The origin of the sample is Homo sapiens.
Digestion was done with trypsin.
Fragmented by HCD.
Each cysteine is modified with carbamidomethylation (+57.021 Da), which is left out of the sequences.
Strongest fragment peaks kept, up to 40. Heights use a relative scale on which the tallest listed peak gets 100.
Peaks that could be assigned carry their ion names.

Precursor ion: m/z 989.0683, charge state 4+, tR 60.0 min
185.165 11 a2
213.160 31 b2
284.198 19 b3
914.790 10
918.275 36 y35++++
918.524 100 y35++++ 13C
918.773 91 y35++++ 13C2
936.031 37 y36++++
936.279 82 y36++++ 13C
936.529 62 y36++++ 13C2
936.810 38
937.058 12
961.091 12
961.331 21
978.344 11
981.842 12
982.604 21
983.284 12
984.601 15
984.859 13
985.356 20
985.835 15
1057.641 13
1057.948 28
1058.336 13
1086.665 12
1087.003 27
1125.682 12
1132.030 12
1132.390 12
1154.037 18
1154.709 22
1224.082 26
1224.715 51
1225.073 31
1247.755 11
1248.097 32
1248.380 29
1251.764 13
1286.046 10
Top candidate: IVAPISDSPKPPPQRVTLTLPVLNAARTVIFVATGEGK 0.60; alternatively something else 0.40